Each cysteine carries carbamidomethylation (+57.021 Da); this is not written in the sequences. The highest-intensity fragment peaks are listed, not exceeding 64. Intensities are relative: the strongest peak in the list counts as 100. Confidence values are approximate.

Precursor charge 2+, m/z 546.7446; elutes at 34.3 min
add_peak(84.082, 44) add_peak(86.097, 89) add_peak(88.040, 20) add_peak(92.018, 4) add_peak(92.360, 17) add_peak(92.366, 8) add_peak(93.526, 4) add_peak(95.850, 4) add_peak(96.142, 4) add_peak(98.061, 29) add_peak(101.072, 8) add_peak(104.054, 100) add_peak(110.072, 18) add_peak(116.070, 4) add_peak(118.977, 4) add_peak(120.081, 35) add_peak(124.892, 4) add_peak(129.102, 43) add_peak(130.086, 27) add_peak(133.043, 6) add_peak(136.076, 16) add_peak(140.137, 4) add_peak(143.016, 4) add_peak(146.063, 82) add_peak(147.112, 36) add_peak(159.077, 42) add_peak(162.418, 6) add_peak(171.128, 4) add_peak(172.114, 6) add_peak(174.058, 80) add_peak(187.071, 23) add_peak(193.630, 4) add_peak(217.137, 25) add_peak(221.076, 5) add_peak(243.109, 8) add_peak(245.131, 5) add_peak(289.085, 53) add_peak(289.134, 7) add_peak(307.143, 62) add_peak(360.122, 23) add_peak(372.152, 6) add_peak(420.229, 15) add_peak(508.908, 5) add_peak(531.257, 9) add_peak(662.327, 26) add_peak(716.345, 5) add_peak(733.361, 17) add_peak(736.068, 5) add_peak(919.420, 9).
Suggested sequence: [Acetyl]-MDAANQLCK
Est. probability: 99%
Elemental formula: C43H73N13O16S2 | Calculated monoisotopic mass: 1091.4740 Da | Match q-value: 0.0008 | Taxon: Salmo salar | Measured neutral mass: 1091.475 Da | Residues the ladder does not order: N5-Q6
Explained peaks:
add_peak(84.082, 44) [immonium K-NH3] add_peak(86.097, 89) [immonium L/I] add_peak(88.040, 20) [immonium D] add_peak(92.018, 4) [unknown] add_peak(92.360, 17) [unknown] add_peak(92.366, 8) [unknown] add_peak(93.526, 4) [unknown] add_peak(95.850, 4) [unknown] add_peak(96.142, 4) [unknown] add_peak(98.061, 29) [unknown] add_peak(101.072, 8) [immonium Q] add_peak(104.054, 100) [immonium M] add_peak(110.072, 18) [unknown] add_peak(116.070, 4) [unknown] add_peak(118.977, 4) [unknown] add_peak(120.081, 35) [unknown] add_peak(124.892, 4) [unknown] add_peak(129.102, 43) [y1-H2O+] add_peak(130.086, 27) [y1-NH3+] add_peak(133.043, 6) [immonium C(cam)] add_peak(136.076, 16) [unknown] add_peak(140.137, 4) [unknown] add_peak(143.016, 4) [unknown] add_peak(146.063, 82) [a1+] add_peak(147.112, 36) [y1+] add_peak(159.077, 42) [int. DA-CO] add_peak(162.418, 6) [unknown] add_peak(171.128, 4) [unknown] add_peak(172.114, 6) [unknown] add_peak(174.058, 80) [b1+] add_peak(187.071, 23) [int. DA] add_peak(193.630, 4) [unknown] add_peak(217.137, 25) [unknown] add_peak(221.076, 5) [unknown] add_peak(243.109, 8) [int. NQ] add_peak(245.131, 5) [unknown] add_peak(289.085, 53) [b2+] add_peak(289.134, 7) [y2-H2O+] add_peak(307.143, 62) [y2+] add_peak(360.122, 23) [b3+] add_peak(372.152, 6) [int. DAAN] add_peak(420.229, 15) [y3+] add_peak(508.908, 5) [unknown] add_peak(531.257, 9) [y4-NH3+] add_peak(662.327, 26) [y5+] add_peak(716.345, 5) [y6-NH3+] add_peak(733.361, 17) [y6+] add_peak(736.068, 5) [unknown] add_peak(919.420, 9) [y8+].

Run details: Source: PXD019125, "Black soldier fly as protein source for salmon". Taxonomy: Salmo salar. The digestion used trypsin. Fragmentation by HCD; spectra measured on Q Exactive.